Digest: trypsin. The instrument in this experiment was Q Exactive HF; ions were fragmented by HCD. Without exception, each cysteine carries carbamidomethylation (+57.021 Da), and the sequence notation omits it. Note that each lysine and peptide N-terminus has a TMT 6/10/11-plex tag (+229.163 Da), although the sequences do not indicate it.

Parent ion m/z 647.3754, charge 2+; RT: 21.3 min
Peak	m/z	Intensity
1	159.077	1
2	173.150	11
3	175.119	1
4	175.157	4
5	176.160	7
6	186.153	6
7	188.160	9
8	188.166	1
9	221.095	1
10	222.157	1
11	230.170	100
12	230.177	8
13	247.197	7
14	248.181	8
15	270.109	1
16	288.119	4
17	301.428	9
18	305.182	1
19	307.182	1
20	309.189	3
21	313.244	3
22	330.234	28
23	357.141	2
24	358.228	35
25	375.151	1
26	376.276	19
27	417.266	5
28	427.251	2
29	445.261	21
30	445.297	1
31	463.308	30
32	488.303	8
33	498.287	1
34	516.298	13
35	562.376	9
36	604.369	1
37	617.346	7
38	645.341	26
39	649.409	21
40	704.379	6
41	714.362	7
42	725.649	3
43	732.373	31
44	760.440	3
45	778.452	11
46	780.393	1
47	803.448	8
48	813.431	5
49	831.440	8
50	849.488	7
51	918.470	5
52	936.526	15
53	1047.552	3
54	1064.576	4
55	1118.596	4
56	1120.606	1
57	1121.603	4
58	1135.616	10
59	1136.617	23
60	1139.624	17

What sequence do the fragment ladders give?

Neutral mass 1292.736 Da (precursor m/z 647.3754, 2+).

y-ion series, C-terminus onward, starting at 19.018 (water plus a proton):
y1 376.276: +357.258 = K(+229.16)
y2 463.308: +87.032 = S
y3 562.376: +99.068 = V
y4 649.409: +87.033 = S
y5 778.452: +129.043 = E
y6 849.488: +71.036 = A
y7 936.526: +87.038 = S
The gap from the last y ion to the whole peptide (MH+) is 357.22, which corresponds to Q with the terminal +229.16

b series, read from the N-terminus, starting from a proton (1.007):
b1 358.228: +357.221 = Q with the terminal +229.16
b2 445.261: +87.033 = S
b3 516.298: +71.037 = A
b4 645.341: +129.043 = E
b5 732.373: +87.032 = S
b6 831.440: +99.067 = V
b7 918.470: +87.030 = S
Between the last b ion and the whole peptide (MH+ - H2O): 357.26 = K(+229.16)

Match: QSAESVSK, calculated mass 1292.734 Da.

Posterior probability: 99%
Ions assigned: 159.077 -> internal-SA, 230.170 -> tag ion, 270.109 -> internal-SAE-H2O, 288.119 -> internal-SAE, 330.234 -> a1, 358.228 -> b1, 375.151 -> internal-SAES, 376.276 -> y1, 417.266 -> a2, 427.251 -> b2-H2O, 445.261 -> b2, 445.297 -> y2-H2O, 463.308 -> y2, 488.303 -> a3, 498.287 -> b3-H2O, 516.298 -> b3, 562.376 -> y3, 617.346 -> a4, 645.341 -> b4, 649.409 -> y4, 704.379 -> a5, 714.362 -> b5-H2O, 732.373 -> b5, 760.440 -> y5-H2O, 778.452 -> y5, 803.448 -> a6, 813.431 -> b6-H2O, 831.440 -> b6, 849.488 -> y6, 918.470 -> b7, 936.526 -> y7